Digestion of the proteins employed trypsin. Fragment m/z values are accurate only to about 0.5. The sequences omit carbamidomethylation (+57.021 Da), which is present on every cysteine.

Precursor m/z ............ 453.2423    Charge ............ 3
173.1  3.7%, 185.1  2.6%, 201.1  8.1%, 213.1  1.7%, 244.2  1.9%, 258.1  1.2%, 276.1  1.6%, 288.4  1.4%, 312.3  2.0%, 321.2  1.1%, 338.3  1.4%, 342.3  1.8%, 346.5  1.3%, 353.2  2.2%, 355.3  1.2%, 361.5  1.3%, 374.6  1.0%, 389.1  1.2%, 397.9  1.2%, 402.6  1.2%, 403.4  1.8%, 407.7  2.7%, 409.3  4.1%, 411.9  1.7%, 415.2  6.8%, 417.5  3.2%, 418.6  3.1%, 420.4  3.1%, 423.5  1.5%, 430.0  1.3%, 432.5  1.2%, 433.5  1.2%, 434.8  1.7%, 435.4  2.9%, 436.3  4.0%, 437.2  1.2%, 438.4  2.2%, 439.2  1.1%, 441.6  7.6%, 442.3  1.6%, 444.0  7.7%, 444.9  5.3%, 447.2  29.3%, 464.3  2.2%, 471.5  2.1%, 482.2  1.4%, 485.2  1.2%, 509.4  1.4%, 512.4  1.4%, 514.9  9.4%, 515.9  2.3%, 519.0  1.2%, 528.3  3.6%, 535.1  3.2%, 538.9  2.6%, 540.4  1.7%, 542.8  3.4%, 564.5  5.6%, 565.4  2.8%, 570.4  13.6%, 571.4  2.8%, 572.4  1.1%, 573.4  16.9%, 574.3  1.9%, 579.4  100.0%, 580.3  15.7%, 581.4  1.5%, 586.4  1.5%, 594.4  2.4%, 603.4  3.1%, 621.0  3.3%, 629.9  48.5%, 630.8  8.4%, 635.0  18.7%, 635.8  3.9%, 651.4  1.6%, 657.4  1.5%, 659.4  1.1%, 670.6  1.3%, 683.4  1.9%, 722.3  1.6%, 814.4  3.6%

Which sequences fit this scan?
VTESFHAATGIPK [99%]

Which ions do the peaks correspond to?
471.5  y9++
514.9  y10++
579.4  y11++
629.9  y12++
201.1  b2
417.5  b4
564.5  b5
570.4  y11-H2O++
447.2  parent-H2O+++
565.4  b5 isotope